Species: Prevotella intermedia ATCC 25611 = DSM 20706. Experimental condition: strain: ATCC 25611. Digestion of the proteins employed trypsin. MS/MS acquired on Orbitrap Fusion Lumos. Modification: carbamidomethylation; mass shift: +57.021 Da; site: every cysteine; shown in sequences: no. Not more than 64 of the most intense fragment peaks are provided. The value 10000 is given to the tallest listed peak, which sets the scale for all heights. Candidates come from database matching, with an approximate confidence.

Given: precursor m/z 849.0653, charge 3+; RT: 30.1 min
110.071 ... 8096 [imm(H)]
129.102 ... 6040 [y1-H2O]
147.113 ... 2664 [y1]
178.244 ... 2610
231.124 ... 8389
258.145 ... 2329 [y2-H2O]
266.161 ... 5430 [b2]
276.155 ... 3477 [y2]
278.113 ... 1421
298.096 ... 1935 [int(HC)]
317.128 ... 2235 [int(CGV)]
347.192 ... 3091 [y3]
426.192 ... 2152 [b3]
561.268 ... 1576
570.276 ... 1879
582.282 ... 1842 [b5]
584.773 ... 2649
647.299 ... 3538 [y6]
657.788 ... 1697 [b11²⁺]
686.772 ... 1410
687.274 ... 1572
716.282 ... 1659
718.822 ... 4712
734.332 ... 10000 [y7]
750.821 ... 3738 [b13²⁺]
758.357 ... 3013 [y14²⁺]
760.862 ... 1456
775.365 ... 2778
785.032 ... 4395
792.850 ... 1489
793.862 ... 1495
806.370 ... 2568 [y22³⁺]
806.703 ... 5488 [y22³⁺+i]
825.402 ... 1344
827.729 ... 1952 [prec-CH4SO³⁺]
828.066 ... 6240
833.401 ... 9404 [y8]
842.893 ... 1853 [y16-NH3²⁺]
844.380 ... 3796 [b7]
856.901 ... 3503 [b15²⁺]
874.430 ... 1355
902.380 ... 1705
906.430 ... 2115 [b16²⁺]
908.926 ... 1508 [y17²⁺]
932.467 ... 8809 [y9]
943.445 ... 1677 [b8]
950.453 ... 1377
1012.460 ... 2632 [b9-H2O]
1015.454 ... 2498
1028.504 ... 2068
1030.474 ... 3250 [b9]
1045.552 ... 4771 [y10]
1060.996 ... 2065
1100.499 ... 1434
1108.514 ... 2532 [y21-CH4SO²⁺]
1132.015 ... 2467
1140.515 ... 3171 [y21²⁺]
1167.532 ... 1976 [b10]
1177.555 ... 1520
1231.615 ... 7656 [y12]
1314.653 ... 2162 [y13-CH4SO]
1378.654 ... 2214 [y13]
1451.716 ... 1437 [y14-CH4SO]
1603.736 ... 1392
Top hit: KHCGVFDVSHM(+15.99)GEIVVSGNEAEK
Conf.: confident
Next best: n/a
Formula: C107H169N31O37S2
Monoisotopic mass: 2544.1737 Da
Bonds covered: 18 of 22
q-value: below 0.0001
Species: Prevotella intermedia
Neutral mass: 2544.174 Da